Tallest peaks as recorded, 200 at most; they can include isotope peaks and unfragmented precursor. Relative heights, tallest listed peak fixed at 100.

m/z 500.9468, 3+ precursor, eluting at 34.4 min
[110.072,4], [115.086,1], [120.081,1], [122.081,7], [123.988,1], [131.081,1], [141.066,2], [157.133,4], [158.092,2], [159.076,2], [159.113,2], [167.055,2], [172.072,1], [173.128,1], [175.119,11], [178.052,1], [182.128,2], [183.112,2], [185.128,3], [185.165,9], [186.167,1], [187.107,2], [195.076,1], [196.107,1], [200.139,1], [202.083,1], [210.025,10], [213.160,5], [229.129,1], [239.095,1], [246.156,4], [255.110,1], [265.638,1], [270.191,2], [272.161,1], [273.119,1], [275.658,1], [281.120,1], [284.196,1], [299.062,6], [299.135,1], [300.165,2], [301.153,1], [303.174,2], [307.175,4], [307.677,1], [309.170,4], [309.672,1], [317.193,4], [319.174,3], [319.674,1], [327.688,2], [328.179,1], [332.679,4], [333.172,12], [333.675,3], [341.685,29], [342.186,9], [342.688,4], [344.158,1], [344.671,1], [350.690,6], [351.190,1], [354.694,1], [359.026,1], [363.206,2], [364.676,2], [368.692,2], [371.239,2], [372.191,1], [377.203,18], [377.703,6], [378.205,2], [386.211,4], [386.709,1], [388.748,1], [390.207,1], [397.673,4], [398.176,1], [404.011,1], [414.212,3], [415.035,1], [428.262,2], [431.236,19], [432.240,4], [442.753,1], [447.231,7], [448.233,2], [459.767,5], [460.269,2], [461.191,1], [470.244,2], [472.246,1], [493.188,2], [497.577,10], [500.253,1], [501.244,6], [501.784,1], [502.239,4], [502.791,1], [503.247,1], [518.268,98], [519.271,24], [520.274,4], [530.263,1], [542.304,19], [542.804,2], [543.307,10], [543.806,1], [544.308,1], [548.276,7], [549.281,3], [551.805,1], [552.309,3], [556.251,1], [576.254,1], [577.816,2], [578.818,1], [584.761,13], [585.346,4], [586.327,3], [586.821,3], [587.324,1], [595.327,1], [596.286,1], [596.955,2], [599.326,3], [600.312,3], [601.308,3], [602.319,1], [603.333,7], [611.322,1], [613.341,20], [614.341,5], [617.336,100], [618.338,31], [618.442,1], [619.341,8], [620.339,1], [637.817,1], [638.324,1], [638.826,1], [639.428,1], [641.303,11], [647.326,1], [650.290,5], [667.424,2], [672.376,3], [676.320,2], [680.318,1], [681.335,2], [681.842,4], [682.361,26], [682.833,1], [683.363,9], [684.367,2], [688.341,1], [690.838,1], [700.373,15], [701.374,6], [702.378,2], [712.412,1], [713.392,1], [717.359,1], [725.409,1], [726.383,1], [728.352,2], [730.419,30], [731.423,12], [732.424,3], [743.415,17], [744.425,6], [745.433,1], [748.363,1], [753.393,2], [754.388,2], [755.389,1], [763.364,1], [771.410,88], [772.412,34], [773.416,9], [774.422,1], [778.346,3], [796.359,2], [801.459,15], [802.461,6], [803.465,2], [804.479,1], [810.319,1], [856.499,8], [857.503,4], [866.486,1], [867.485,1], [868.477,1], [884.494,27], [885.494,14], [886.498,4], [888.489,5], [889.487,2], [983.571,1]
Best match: RITGNASAIVSNAAR
Reliability: confident
Modified residues: none
Intensity explained: 79%
Cleavages seen: 13 of 14
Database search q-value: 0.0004
Stretches of unproven order: R1-I2
Assignments: 175.119 -> y1 | 246.156 -> y2 | 317.193 -> y3 | 431.236 -> y4 | 518.268 -> y5 | 617.336 -> y6 | 309.170 -> y6++ | 730.419 -> y7 | 801.459 -> y8 | 888.489 -> y9 | 270.191 -> b2 | 371.239 -> b3 | 428.262 -> b4 | 542.304 -> b5 | 613.341 -> b6 | 307.175 -> b6++ | 700.373 -> b7 | 350.690 -> b7++ | 771.410 -> b8 | 386.211 -> b8++ | 884.494 -> b9 | 442.753 -> b9++ | 983.571 -> b10 | 158.092 -> y1-NH3 | 229.129 -> y2-NH3 | 300.165 -> y3-NH3 | 414.212 -> y4-NH3 | 599.326 -> y6-H2O | 600.312 -> y6-NH3 | 712.412 -> y7-H2O | 713.392 -> y7-NH3 | 595.327 -> b6-H2O | 682.361 -> b7-H2O | 341.685 -> b7-H2O++ | 753.393 -> b8-H2O | 754.388 -> b8-NH3 | 377.203 -> b8-H2O++ | 866.486 -> b9-H2O | 585.346 -> a6 | 672.376 -> a7 | 743.415 -> a8 | 856.499 -> a9 | 131.081 -> int TG-CO | 141.066 -> int TG-H2O | 157.133 -> int AI-CO | 159.076 -> int TG | 159.113 -> int VS-CO | 172.072 -> int GN | 185.128 -> int AI | 185.165 -> int IV-CO | 187.107 -> int VS | 202.083 -> int SN | 213.160 -> int IV | 255.110 -> int TGN-H2O | 272.161 -> int ITG | 273.119 -> int TGN | 284.196 -> int AIV | 301.153 -> int VSN | 344.158 -> int TGNA | 186.167 -> int IV-CO isotope | 307.677 -> b6++ isotope | 309.672 -> y6++ isotope | 342.186 -> b7-H2O++ isotope | 342.688 -> b7-H2O++ 2nd isotope | 351.190 -> b7++ isotope | 377.703 -> b8-H2O++ isotope | 378.205 -> b8-H2O++ 2nd isotope | 386.709 -> b8++ isotope | 432.240 -> y4 isotope | 519.271 -> y5 isotope | 520.274 -> y5 2nd isotope | 543.307 -> b5 isotope | 544.308 -> b5 2nd isotope | 614.341 -> b6 isotope | 618.338 -> y6 isotope | 619.341 -> y6 2nd isotope | 620.339 -> y6 3rd isotope | 683.363 -> b7-H2O isotope | 684.367 -> b7-H2O 2nd isotope | 701.374 -> b7 isotope | 702.378 -> b7 2nd isotope | 731.423 -> y7 isotope | 732.424 -> y7 2nd isotope | 744.425 -> a8 isotope | 745.433 -> a8 2nd isotope | 755.389 -> b8-NH3 isotope | 772.412 -> b8 isotope | 773.416 -> b8 2nd isotope | 774.422 -> b8 3rd isotope | 802.461 -> y8 isotope | 803.465 -> y8 2nd isotope | 857.503 -> a9 isotope | 867.485 -> b9-H2O isotope | 885.494 -> b9 isotope | 886.498 -> b9 2nd isotope | 889.487 -> y9 isotope

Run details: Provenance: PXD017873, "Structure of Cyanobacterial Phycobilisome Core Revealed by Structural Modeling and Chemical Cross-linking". Taxonomy: Synechocystis sp. PCC 6803 substr. GT-S. Recorded for this sample: treatment: BS3 chemical cross-linking. Digested with trypsin. The mass spectrometer used for acquisition was Q Exactive HF.